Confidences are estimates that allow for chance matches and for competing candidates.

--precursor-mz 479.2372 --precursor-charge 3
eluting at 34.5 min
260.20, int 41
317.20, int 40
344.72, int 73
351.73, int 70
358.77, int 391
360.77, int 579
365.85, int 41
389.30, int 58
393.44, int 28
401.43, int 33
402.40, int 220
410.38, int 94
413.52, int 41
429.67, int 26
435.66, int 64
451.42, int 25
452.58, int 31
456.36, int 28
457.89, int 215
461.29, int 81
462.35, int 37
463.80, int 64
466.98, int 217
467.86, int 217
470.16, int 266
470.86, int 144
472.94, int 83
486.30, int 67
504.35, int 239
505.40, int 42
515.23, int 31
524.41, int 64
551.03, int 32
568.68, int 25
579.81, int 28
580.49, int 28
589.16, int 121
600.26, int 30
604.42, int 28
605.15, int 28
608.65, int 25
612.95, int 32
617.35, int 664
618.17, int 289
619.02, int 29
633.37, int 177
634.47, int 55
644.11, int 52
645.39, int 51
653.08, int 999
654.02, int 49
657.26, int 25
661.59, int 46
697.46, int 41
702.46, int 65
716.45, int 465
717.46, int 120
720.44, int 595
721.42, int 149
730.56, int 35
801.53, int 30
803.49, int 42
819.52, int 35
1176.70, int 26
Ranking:
- KDIEMVSEDEKI: 99%
Modifications: none; Elemental formula: C60H102N14O24S; Monoisotopic mass: 1434.6912 Da; Intensity explained: 74%; Backbone bonds with an ion: 7 of 11; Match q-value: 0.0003; Observed mass: 1434.690 Da
Fragment ions: 260.20 -> y2; 317.20 -> y5^2+; 358.77 -> b6^2+; 360.77 -> y6^2+; 389.30 -> y3; 402.40 -> b7^2+; 410.38 -> y7^2+; 457.89 -> b8-18^2+; 466.98 -> b8^2+ or y8-18^2+; 504.35 -> y4; 505.40 -> y4 iso1; 524.41 -> b9^2+; 589.16 -> b10^2+; 617.35 -> b5; 618.17 -> b5 iso1; 633.37 -> y5; 634.47 -> y5 iso1; 653.08 -> b11^2+; 716.45 -> b6; 717.46 -> b6 iso1; 720.44 -> y6; 721.42 -> y6 iso1; 803.49 -> b7; 819.52 -> y7; 1176.70 -> b10

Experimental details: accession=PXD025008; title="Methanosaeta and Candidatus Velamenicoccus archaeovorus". The sample: run type: fraction series; organism: Methanosaeta and Candidatus Velamenicoccus archaeovorus (enrichment culture); material: cells; medium: methanogenic medium with limonene as carbon source; fraction: gel slice 10. The proteins underwent trypsin digestion. The peptide ions were fragmented by CID; the mass spectrometer was LTQ Orbitrap Velos. Expect fragment mass errors of up to 0.5 m/z.